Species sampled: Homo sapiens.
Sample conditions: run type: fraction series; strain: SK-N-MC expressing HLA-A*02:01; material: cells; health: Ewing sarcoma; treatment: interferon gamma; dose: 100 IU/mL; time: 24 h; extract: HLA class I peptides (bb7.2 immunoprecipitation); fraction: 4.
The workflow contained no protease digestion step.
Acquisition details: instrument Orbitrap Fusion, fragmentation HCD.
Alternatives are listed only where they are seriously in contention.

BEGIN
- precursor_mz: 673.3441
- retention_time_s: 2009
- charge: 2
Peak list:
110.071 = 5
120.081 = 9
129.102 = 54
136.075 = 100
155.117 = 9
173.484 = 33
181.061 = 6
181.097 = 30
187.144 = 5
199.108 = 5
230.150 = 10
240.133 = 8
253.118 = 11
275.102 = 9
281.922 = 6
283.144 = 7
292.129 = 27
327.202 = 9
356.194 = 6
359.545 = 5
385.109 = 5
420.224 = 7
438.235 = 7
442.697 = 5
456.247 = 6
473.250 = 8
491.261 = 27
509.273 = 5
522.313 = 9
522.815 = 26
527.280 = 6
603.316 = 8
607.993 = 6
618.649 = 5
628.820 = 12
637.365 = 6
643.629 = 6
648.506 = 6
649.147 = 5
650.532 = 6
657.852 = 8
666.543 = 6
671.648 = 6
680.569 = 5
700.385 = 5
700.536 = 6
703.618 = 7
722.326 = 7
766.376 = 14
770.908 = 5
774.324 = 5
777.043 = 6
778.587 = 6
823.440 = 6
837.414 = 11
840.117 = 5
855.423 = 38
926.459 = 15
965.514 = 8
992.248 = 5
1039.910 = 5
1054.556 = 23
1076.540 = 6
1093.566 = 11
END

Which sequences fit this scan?
1. YQKAPTKEFYA [99%]

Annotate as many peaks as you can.
y2: 253.118
y7: 855.423
y8: 926.459
y9: 1054.556
b2: 292.129
b3: 420.224
b4: 491.261
b9: 1093.566
b10^2+: 628.820
y7-H2O: 837.414
b2-NH3: 275.102
b4-H2O: 473.250
b9-NH3: 1076.540
int. PT-H2O: 181.097
int. PT: 199.108
int. TK: 230.150
int. PTK: 327.202
int. PTKE: 456.247
int. PTKEF: 603.316
int. PTKEFY: 766.376
imm. F: 120.081
imm. Y: 136.075